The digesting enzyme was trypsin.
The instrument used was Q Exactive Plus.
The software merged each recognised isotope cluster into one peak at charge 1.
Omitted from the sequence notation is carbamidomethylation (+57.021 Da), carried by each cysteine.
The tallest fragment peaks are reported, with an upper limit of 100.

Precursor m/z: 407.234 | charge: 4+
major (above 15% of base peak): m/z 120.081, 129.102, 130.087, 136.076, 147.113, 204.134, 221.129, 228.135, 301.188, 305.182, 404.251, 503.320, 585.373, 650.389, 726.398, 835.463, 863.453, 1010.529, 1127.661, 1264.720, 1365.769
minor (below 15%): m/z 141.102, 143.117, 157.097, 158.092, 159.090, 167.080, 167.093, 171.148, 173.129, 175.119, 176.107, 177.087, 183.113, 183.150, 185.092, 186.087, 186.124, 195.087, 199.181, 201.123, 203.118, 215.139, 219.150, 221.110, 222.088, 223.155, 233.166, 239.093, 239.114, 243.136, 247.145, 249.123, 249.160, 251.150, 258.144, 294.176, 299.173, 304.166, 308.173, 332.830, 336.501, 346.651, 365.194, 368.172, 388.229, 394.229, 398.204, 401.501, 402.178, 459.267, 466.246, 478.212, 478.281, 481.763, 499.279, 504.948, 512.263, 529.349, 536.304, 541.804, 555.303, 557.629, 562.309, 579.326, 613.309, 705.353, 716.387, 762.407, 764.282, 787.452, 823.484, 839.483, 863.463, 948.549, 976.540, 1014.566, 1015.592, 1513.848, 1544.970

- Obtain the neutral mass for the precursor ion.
  1624.907 Da [(m/z − 1.00728) × 4].

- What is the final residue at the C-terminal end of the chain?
  Residue: lysine (K).

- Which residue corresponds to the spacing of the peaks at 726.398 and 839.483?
  The gap comes to 113.085. The residue that fits is leucine or isoleucine (L/I), residue mass 113.084.

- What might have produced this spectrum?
  LFTHINLHFVVTGK 0.99

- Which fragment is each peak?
  - y1, 147.113
- y2, 204.134
- y3, 305.182
- y4, 404.251
- y5, 503.320
- y6, 650.389
- y7, 787.452
- y7++, 394.229
- y9, 1014.566
- y10, 1127.661
- y11, 1264.720
- y12, 1365.769
- y13+++, 504.948
- b6, 726.398
- b7, 839.483
- b8, 976.540
- b9++, 562.309
- y1-H2O, 129.102
- y1-NH3, 130.087
- y2-H2O, 186.124
- y9-NH3++, 499.279
- a2, 233.166
- a8, 948.549
- int VT-CO, 173.129
- int VT-H2O, 183.113
- int VT, 201.123
- int FV-CO, 219.150
- int FT-CO, 221.129
- int HI-CO, 223.155
- int IN, 228.135
- int TH, 239.114
- int FV, 247.145
- int FT, 249.123
- int HI, 251.150
- int VTG, 258.144
- int HIN, 365.194
- int THIN, 466.246
- int HINL, 478.281
- int NLHF, 512.263
- immonium F, 120.081